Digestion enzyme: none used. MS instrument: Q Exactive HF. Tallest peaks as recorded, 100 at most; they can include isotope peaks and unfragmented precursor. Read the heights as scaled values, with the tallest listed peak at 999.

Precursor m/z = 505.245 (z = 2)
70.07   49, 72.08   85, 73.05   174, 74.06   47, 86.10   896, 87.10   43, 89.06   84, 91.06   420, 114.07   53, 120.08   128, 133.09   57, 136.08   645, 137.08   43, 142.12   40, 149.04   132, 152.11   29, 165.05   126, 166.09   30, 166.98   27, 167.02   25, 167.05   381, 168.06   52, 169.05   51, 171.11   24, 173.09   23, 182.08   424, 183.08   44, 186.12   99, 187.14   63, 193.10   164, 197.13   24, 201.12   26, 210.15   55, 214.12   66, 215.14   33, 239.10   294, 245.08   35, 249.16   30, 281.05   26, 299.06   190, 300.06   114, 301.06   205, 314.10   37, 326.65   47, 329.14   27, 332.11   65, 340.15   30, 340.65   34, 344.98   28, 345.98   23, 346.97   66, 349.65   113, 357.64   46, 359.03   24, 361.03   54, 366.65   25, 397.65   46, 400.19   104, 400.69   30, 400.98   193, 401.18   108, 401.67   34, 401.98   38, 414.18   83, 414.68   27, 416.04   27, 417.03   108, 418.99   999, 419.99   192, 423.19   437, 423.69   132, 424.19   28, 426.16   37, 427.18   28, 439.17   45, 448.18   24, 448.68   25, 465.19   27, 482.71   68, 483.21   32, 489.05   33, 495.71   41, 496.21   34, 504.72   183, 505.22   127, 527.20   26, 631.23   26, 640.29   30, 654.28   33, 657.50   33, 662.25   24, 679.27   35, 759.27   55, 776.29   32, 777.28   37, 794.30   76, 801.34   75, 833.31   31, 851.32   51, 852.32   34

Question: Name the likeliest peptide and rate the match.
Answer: NVDESLLGY
Certainty: very high

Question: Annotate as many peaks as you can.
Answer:
72.08	imm(V)
86.10	imm(L/I)
87.10	imm(L/I) 13C
136.08	imm(Y)
137.08	imm(Y) 13C
182.08	y(1)
183.08	y(1) 13C
186.12	a(2)
214.12	b(2)
239.10	y(2)
314.10	int. DES-18
329.14	b(3)
332.11	int. DES
527.20	b(5)-18
640.29	b(6)-18

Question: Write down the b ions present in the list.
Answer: b2 and b3.

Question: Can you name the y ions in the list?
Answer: y1 and y2.

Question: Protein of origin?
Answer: Glutamine-dependent NAD(+) synthetase (NADSYN1, Q6IA69), residues 517 to 525.